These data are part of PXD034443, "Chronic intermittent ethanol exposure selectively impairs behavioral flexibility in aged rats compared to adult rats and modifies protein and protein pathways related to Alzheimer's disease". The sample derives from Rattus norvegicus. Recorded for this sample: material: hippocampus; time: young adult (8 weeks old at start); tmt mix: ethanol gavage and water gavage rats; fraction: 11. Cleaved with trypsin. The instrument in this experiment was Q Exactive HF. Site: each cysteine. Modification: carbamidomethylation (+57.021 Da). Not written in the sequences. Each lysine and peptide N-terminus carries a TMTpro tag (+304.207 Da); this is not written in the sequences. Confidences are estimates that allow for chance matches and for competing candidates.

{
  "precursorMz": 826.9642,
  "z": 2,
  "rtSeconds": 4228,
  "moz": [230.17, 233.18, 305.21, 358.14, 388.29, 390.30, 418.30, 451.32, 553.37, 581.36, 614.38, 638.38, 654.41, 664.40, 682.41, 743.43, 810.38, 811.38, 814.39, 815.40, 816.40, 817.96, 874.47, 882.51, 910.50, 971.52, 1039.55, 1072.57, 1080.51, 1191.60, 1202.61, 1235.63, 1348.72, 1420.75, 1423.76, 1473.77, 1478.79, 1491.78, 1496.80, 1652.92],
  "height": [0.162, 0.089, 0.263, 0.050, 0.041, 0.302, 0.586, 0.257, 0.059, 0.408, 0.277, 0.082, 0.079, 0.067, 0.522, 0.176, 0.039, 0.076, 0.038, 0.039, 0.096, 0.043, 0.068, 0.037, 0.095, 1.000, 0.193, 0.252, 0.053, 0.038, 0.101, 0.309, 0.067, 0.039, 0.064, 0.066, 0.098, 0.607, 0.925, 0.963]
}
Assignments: 305.21 -> intact tag | 358.14 -> int(PME) | 390.30 -> a1 | 418.30 -> b1 | 451.32 -> y1 | 553.37 -> a2 | 581.36 -> b2 | 614.38 -> y2 | 654.41 -> a3 | 664.40 -> b3-H2O | 682.41 -> b3 | 743.43 -> y3 | 817.96 -> precursor-H2O++ | 874.47 -> y4 | 882.51 -> a5 | 910.50 -> b5 | 971.52 -> y5 | 1039.55 -> b6 | 1072.57 -> y6 | 1202.61 -> b7 | 1235.63 -> y7 | 1652.92 -> precursor
Peptide: IYTPMEYK
Confidence in the match: almost certain, 99%
Backbone bonds with an ion: 7 of 7; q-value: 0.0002; Source protein: Isocitrate dehydrogenase [NAD] subunit beta, mitochondrial (Idh3B, Q68FX0); Protein positions: 115-122; Species: Rattus norvegicus